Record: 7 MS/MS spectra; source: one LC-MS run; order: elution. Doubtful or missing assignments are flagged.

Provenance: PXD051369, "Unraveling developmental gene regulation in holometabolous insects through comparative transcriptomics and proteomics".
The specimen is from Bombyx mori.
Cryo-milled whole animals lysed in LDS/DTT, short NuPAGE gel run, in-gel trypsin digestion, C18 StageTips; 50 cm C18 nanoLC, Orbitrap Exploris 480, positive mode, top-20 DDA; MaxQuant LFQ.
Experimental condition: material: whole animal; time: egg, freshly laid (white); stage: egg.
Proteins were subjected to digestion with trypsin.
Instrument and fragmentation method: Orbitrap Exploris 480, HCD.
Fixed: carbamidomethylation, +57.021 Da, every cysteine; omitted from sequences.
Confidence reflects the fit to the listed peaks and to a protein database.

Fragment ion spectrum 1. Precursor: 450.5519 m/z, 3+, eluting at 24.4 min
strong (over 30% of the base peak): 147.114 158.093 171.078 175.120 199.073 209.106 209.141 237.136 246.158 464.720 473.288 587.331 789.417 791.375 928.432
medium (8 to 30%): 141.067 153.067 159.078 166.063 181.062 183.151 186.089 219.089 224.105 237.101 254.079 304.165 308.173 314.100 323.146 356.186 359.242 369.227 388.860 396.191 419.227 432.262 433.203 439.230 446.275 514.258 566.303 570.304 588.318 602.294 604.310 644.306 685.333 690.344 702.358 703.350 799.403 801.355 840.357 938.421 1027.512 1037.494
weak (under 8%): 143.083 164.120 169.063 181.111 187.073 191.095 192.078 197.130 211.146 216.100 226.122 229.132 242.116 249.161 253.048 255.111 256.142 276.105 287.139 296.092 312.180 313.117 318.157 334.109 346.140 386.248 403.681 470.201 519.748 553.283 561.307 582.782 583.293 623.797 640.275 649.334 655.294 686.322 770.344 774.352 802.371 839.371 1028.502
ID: NAHVHFD[-18.0106]DKER (possible, 45%) or NAHVHFDD[-18.0106]KER (possible, 45%)
Positional isomers that this scan does not fully resolve.
What each peak is for the first candidate:
a2: 158.093
b2-NH3: 169.063
y1: 175.120
b2: 186.089
y2-NH3: 287.139
y2: 304.165
int(AHV): 308.173
b3: 323.146
y9+++: 388.860
y6++: 396.191
y3: 432.262
y7++: 464.720
y8++: 514.258
y9++: 582.782
y5: 644.306
y6-NH3: 774.352
y6: 791.375
y7: 928.432
y8: 1027.512

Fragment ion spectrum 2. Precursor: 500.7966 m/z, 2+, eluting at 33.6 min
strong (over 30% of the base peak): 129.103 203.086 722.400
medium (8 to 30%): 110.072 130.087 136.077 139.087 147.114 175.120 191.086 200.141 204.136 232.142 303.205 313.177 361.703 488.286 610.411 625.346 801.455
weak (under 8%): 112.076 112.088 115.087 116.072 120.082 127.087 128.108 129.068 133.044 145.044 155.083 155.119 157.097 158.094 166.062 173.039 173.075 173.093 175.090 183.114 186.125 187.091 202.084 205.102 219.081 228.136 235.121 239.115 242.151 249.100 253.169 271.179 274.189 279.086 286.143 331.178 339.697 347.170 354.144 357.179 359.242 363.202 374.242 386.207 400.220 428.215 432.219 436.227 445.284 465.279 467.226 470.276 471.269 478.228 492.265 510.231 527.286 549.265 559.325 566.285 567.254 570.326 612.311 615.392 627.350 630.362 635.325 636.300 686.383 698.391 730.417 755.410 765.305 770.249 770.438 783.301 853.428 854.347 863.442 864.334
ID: AKAN[+0.9840]GLAAVGK (confident, 99%)
What each peak is:
y1-H2O: 129.103
y1-NH3: 130.087
y1: 147.114
b2-NH3: 183.114
y2-H2O: 186.125
b2: 200.141
y2: 204.136
b3-H2O: 253.169
b3: 271.179
y3: 303.205
y4: 374.242
b4: 386.207
y5: 445.284
y10++: 465.279
y7: 615.392
b7: 627.350
b8: 698.391
y8: 730.417
y9: 801.455

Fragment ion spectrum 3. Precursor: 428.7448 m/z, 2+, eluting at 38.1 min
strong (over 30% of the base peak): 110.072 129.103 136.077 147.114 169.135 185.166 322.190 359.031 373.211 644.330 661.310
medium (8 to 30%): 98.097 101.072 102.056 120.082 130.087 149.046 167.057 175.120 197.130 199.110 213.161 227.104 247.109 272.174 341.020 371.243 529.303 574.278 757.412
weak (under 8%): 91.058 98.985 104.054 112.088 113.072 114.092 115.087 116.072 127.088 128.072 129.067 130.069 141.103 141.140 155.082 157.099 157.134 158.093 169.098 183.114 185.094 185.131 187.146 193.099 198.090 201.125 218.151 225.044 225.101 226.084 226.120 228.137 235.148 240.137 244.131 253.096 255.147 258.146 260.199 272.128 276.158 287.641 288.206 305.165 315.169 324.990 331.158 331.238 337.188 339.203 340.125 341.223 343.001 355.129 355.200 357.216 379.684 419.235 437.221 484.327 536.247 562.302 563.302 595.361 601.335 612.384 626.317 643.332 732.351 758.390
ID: QDQIVPR with an M+1 precursor (probable, 85%)
What each peak is:
a1: 101.072
Imm-R-NH3: 112.088
y1-NH3: 158.093
y1: 175.120
b2-H2O: 226.084
y2-NH3: 255.147
y2: 272.174
b3-NH3: 355.129
y3: 371.243
precursor-H2O++: 419.235
y4: 484.327
y5-NH3: 595.361
y5: 612.384

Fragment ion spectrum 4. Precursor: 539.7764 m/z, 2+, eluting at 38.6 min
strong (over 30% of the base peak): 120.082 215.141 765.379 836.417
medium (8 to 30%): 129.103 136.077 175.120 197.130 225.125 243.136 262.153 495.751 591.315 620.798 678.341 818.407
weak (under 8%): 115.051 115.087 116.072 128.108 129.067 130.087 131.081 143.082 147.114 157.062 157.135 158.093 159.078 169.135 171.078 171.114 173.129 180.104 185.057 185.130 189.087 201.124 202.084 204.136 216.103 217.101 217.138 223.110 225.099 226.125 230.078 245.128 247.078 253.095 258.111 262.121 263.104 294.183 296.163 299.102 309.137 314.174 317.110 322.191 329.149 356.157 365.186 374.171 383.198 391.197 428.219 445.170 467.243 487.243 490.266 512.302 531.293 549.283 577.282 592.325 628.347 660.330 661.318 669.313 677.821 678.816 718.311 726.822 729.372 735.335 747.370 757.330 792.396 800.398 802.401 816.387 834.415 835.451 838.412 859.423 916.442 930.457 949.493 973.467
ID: [+42.0106]-SIASSTVESR (probable, 85%)
What each peak is:
int(AS-CO): 131.081
int(IA-CO): 157.135
y1-NH3: 158.093
int(AS): 159.078
int(ST-H2O): 171.078
int(TV-CO): 173.129
y1: 175.120
int(IA): 185.130
int(ST): 189.087
int(TV): 201.124
a2: 215.141
b2-H2O: 225.125
b2: 243.136
y2-NH3: 245.128
y2: 262.153
y5++: 296.163
b3: 314.174
y3-NH3: 374.171
y7++: 383.198
y3: 391.197
y4: 490.266
y5: 591.315
y6-H2O: 660.330
y6-NH3: 661.318
y6: 678.341
y7-H2O: 747.370
y7: 765.379
y8-H2O: 818.407
y8: 836.417

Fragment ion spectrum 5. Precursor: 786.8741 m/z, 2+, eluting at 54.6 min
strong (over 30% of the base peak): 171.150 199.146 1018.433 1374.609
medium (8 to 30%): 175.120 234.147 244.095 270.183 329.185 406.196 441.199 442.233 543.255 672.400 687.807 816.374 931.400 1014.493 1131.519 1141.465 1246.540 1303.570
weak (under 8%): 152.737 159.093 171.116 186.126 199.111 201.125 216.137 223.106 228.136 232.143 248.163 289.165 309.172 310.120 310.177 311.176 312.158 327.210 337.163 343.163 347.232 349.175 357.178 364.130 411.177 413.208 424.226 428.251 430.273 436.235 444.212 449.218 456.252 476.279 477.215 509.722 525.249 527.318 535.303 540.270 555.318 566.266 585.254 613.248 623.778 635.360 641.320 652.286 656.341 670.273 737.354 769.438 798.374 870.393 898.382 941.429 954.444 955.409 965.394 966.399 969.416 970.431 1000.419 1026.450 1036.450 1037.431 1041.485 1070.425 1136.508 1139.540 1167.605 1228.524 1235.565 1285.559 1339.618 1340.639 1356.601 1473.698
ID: VVAGDISDCLHGDSK (likely, 75%)
What each peak is:
int(VA): 171.116
a2: 171.150
b2: 199.146
int(IS): 201.125
y2-H2O: 216.137
int(VAG): 228.136
y2: 234.147
int(AGD): 244.095
b3: 270.183
int(HGD): 310.120
int(VAGD): 343.163
y3: 349.175
int(AGDI): 357.178
y4: 406.196
b5-H2O: 424.226
b5: 442.233
y9++: 509.722
y5-H2O: 525.249
y5: 543.255
b6: 555.318
y10++: 566.266
y11++: 623.778
y12++: 652.286
y6: 656.341
y13++: 687.807
y7: 816.374
y8: 931.400
y9-H2O: 1000.419
y9: 1018.433
y10: 1131.519
y11: 1246.540
y12-H2O: 1285.559
y12: 1303.570
y13-H2O: 1356.601
y13: 1374.609

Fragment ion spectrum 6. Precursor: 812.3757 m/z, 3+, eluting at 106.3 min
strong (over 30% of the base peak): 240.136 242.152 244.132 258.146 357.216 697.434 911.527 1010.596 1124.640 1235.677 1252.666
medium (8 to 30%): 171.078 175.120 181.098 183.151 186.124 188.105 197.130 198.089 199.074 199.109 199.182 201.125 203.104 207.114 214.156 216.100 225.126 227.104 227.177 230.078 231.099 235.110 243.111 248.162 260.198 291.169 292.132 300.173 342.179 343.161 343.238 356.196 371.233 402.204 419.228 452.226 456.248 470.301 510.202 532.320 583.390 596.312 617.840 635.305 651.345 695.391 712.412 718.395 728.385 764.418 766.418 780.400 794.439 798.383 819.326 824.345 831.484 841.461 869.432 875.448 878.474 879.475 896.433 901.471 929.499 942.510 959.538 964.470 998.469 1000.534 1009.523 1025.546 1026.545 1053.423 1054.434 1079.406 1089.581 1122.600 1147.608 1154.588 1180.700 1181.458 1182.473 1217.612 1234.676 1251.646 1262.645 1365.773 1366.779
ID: TEDVHQNNDQ[+0.9840]PEFNLDEFLK with an M+2 precursor (possible, 45%) or TEDVHQNN[+0.9840]DQPEFNLDEFLK with an M+2 precursor (unlikely, 25%) or TEDVHQNNDQPEFNLDEFLK with an M+3 precursor (unlikely, 10%) or TEDVHQN[+0.9840]NDQPEFNLDEFLK with an M+2 precursor (unlikely, 5%)
A deamidated peptide is hard to tell from a heavier isotope of the unmodified one.
What each peak is for the first candidate:
a2: 203.104
b2: 231.099
y2: 260.198
y5: 651.345
y6: 764.418
b7: 824.345
y7: 878.474
y7 M+1: 879.475
y8: 1025.546
y8 M+1: 1026.545
b9: 1053.423
b9 M+1: 1054.434
y9: 1154.588
b10: 1182.473
y10: 1251.646

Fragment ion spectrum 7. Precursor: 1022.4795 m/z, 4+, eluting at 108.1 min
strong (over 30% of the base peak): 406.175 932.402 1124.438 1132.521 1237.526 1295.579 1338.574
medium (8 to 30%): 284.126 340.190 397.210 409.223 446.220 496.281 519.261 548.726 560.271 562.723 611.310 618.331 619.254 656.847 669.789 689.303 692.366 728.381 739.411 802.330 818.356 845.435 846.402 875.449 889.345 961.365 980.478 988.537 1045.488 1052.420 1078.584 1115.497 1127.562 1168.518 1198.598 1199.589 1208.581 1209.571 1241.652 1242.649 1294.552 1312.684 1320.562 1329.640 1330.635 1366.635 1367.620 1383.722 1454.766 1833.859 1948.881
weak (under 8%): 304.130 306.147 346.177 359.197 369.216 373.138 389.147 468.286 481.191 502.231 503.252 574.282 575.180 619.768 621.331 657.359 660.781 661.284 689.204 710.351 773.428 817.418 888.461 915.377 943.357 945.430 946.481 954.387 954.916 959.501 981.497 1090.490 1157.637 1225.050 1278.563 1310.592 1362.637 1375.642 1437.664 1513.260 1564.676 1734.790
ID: [+26.0157]-M[+15.9949]SGEQRDDYLTPEGLVDKPELYAAAYSLNEENSDPK (unlikely, 25%)
What each peak is:
int(PEG): 284.126
int(YAA): 306.147
int(PEL): 340.190
y3: 359.197
int(NEE): 373.138
int(PEGL): 397.210
y4: 446.220
int(KPEL): 468.286
b8++: 481.191
int(PEGLV): 496.281
int(PELY): 503.252
y5: 560.271
b9++: 562.723
int(PEGLVD): 611.310
b10++: 619.254
b11-H2O++: 660.781
b11-NH3++: 661.284
b11++: 669.789
y6: 689.303
b14-H2O++: 802.330
y7: 818.356
y8-NH3: 915.377
y8: 932.402
b8-H2O: 943.357
b8: 961.365
y9: 1045.488
y10-NH3: 1115.497
b9: 1124.438
y10: 1132.521
b21-H2O++: 1199.589
b21++: 1208.581
b10: 1237.526
y11-NH3: 1278.563
y11: 1295.579
b11-H2O: 1320.562
b11: 1338.574
y12: 1366.635
y13: 1437.664
b13: 1564.676
b15: 1734.790
b16: 1833.859
b17: 1948.881